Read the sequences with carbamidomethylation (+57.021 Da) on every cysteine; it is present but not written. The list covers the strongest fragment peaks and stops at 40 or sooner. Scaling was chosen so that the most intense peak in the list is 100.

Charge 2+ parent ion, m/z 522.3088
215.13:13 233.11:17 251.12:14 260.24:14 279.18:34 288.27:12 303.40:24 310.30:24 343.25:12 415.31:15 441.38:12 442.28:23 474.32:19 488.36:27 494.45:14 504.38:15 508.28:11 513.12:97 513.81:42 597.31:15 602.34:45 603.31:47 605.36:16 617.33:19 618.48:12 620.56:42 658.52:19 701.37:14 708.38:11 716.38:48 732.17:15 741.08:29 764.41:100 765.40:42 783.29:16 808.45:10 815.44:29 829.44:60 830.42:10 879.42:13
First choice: LTIIDAIER
Confidence in the match: 0.99
Calculated mass: 1042.6023 Da; Mass error: +0.8 ppm; Bonds covered: 4 of 8; Observed mass: 1042.603 Da; Order taken from the database: L1-T2, A6-R9
What each peak is: b2 at 215.13 | b3-H2O at 310.30 | y7²⁺ at 415.31 | b4 at 441.38 | y4 at 488.36 | precursor-H2O²⁺ at 513.12 | y5 at 603.31 | y6 at 716.38 | y7 at 829.44 | y7 isotope at 830.42

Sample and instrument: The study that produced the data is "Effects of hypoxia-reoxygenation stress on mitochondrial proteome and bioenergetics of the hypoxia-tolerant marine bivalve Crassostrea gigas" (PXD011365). Sample origin: Magallana gigas. Experimental condition: material: gill mitochondria; extract: phosphoprotein-enriched mitochondrial proteins. The peptides come from proteins digested with trypsin. Expect fragment mass errors of up to 0.5 m/z.